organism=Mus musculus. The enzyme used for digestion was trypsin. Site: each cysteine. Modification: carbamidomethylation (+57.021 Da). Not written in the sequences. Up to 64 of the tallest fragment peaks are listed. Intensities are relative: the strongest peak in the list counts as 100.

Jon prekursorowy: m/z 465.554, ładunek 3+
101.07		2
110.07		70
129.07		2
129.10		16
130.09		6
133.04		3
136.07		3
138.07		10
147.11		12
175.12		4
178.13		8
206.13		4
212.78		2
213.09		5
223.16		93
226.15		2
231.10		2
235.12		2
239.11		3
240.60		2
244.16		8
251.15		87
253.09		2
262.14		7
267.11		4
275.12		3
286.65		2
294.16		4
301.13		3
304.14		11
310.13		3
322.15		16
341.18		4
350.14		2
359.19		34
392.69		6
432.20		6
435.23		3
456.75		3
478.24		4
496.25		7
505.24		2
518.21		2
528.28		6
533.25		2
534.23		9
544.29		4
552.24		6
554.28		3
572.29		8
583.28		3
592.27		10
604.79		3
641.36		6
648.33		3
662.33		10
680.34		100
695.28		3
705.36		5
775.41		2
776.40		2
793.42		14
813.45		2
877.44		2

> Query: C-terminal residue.
Lysine, written K.

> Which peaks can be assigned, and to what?
110.07: imm(H) | 129.10: y1-18 | 130.09: y1-17 | 147.11: y1 | 226.15: y2-18 | 244.16: y2 | 301.13: b5-18^2 | 310.13: b5^2 | 505.24: y4 | 518.21: b4 | 528.28: y5-64 | 592.27: y5 | 641.36: y6-64 | 705.36: y6 | 776.40: y7 | 813.45: y8-64 | 877.44: y8

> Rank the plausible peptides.
NEHHTALSNM(+15.99)PK
ID confidence: very strong, 99%

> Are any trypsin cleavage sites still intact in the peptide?
No missed sites.